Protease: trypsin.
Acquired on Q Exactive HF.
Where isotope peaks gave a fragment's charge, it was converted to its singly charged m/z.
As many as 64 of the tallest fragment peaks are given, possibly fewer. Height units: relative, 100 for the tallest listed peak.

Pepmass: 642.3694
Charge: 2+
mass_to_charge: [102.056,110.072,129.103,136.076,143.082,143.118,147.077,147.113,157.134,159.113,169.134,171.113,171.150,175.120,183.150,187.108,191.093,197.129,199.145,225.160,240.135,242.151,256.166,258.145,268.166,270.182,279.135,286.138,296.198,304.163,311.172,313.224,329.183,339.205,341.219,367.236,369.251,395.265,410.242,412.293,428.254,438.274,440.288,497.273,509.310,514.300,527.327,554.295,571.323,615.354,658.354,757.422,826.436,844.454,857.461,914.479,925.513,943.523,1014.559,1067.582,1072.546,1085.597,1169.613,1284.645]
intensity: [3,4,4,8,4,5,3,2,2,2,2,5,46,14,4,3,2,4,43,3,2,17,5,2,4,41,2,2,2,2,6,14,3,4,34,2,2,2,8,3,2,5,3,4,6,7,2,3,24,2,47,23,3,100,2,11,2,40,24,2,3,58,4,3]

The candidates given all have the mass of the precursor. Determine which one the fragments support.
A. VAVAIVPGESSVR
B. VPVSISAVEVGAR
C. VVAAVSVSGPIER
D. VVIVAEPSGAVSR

(C)
Matches among the b and y ions: 6 for A, 3 for B, 14 for C and 3 for D.

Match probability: 0.99
Interpreted peaks:
  844.454 y8
  1085.597 y11
  658.354 y6
  171.150 a2
  199.145 b2
  270.182 b3
  943.523 y9
  341.219 b4
  1014.559 y10
  571.323 y5
  757.422 y7
  242.151 internal VAA
  313.224 a4
  175.120 y1
  514.300 y4
  509.310 b6-H2O
  171.113 internal VA
  143.118 internal VA-CO
  143.082 internal AA
  268.166 internal GPI
  497.273 y4-NH3
  440.288 b5
  187.108 internal VS
  329.183 internal AAVS
  412.293 a5
  102.056 imm(E)
  554.295 y5-NH3
  1067.582 y11-H2O
  925.513 y9-H2O
  240.135 internal AVS-H2O
  304.163 y2
  258.145 internal AVS
  159.113 internal VS-CO